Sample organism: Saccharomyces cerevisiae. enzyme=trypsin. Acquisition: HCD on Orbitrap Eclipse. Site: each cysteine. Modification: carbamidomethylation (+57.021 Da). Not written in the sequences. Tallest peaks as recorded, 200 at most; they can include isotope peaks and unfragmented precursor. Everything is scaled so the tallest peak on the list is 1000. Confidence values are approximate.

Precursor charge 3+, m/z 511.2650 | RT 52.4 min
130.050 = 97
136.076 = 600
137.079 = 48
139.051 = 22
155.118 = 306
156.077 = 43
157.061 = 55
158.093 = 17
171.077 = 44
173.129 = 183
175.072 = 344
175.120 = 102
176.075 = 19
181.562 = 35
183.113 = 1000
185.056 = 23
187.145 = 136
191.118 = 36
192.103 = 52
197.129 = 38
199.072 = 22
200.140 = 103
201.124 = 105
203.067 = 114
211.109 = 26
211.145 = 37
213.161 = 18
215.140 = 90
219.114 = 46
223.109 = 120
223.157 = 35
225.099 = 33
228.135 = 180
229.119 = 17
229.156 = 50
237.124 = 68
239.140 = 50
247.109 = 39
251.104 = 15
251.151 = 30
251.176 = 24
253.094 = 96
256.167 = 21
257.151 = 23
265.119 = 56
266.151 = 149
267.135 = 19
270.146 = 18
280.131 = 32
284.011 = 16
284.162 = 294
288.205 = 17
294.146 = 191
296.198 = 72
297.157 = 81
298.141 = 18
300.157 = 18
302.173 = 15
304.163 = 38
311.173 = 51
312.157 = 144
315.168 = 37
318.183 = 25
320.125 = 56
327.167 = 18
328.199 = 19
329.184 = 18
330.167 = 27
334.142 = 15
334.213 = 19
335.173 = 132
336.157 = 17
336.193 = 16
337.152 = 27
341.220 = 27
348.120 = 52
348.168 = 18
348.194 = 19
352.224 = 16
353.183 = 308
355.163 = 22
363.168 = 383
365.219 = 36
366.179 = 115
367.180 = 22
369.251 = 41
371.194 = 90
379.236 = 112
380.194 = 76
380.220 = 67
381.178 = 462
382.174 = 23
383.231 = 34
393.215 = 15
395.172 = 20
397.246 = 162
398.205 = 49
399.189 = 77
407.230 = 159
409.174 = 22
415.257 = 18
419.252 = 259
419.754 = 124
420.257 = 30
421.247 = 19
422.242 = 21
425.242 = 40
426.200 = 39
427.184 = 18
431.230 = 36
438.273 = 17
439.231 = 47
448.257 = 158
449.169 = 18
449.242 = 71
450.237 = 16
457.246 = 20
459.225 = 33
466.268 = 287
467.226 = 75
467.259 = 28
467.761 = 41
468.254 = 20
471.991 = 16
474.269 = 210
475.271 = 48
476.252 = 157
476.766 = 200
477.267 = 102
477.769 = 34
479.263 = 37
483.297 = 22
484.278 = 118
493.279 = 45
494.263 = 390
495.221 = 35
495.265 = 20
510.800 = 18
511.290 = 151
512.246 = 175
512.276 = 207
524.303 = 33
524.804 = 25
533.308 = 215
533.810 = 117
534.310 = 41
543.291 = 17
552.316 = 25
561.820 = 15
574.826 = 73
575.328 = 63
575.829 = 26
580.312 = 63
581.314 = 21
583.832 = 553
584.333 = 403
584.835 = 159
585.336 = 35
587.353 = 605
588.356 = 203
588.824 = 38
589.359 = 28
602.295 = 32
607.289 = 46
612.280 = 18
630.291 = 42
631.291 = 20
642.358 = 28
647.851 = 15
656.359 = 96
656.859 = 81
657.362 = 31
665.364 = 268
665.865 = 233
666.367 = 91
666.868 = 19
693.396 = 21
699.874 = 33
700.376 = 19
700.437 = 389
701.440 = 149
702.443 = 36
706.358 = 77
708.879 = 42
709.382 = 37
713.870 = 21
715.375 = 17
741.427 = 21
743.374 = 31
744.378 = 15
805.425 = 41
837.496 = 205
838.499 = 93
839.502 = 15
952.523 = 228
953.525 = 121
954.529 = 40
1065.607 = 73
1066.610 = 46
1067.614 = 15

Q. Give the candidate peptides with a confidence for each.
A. DSYTLDHIIK[Acetyl]ER
Posterior probability: 99%

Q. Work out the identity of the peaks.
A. 136.076 Imm-Y | 137.079 Imm-Y iso1 | 158.093 y1-NH3 | 175.072 a2 | 175.120 y1 | 176.075 a2 iso1 | 185.056 b2-H2O | 203.067 b2 | 304.163 y2 | 312.157 int TLD-H2O | 330.167 int TLD | 348.120 b3-H2O | 366.179 int LDH | 367.180 int LDH iso1 | 419.252 y6 2+ | 419.754 y6 2+ iso1 | 420.257 y6 2+ iso2 | 449.169 b4-H2O | 457.246 y3-NH3 | 467.226 int TLDH | 467.761 y7-H2O 2+ | 468.254 y7-NH3 2+ | 474.269 y3 | 475.271 y3 iso1 | 476.766 y7 2+ | 477.267 y7 2+ iso1 | 477.769 y7 2+ iso2 | 479.263 int LDHI | 524.303 y8-H2O 2+ | 524.804 y8-H2O 2+ iso1 | 533.308 y8 2+ | 533.810 y8 2+ iso1 | 534.310 y8 2+ iso2 | 574.826 y9-H2O 2+ | 575.328 y9-H2O 2+ iso1 | 575.829 y9-H2O 2+ iso2 | 583.832 y9 2+ | 584.333 y9 2+ iso1 | 584.835 y9 2+ iso2 | 585.336 y9 2+ iso3 | 587.353 y4 | 588.356 y4 iso1 | 589.359 y4 iso2 | 656.359 y10-H2O 2+ | 656.859 y10-H2O 2+ iso1 | 657.362 y10-H2O 2+ iso2 | 665.364 y10 2+ | 665.865 y10 2+ iso1 | 666.367 y10 2+ iso2 | 666.868 y10 2+ iso3 | 699.874 y11-H2O 2+ | 700.376 y11-H2O 2+ iso1 | 700.437 y5 | 701.440 y5 iso1 | 702.443 y5 iso2 | 708.879 y11 2+ | 709.382 y11 2+ iso1 | 837.496 y6 | 838.499 y6 iso1 | 839.502 y6 iso2 | 952.523 y7 | 953.525 y7 iso1 | 954.529 y7 iso2 | 1065.607 y8 | 1066.610 y8 iso1 | 1067.614 y8 iso2

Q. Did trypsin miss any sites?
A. No missed cleavages.

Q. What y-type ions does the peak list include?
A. y1, y2, y3, y4, y5, y6, y7, y8, y9, y10 and y11.

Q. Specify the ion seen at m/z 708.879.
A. That's y11 2+ at m/z 708.879, in other words the last 11 residues (SYTLDHIIKER), charge 2+.